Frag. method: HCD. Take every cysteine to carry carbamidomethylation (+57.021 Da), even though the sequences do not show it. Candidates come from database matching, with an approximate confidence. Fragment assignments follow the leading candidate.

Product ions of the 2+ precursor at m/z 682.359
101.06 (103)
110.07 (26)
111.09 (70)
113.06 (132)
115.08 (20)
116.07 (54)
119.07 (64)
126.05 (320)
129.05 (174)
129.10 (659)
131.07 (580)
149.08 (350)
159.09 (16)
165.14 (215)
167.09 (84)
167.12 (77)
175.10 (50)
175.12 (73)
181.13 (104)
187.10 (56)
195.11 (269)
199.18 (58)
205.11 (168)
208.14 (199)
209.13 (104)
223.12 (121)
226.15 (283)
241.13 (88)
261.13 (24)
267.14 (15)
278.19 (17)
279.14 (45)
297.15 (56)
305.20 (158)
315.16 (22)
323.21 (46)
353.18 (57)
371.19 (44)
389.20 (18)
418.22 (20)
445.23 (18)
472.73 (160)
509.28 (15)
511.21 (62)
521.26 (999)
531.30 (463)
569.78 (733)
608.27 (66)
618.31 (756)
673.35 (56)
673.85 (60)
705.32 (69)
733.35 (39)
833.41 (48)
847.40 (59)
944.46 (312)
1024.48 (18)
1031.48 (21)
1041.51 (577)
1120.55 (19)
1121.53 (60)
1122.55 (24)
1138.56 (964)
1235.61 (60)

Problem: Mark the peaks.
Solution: 175.12: y_1 +R, 418.22: y_3 +GW, 531.30: y_4 +I, 733.35: y_6 +SD, 847.40: y_7 +N, 944.46: y_8 +P, 472.73: y_8(2+), 1041.51: y_9 +P, 521.26: y_9(2+), 1138.56: y_10 +P, 569.78: y_10(2+), 1235.61: y_11 +P, 618.31: y_11(2+), 226.15: b_2 +KP, 323.21: b_3 +P, 833.41: b_8, 1024.48: y_9-NH3, 1120.55: y_10-H2O, 1121.53: y_10-NH3, 208.14: b_2-H2O, 209.13: b_2-NH3, 305.20: b_3-H2O, 673.35: parent-H2O(2+), 167.12: PP-CO internal, 195.11: PP internal, 511.21: PPNSD internal, 608.27: PPPNSD internal, 159.09: imm(W), 673.85: parent-H2O(2+)+i

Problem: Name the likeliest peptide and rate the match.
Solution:
#1 KPPPPNSDIGWR [99%]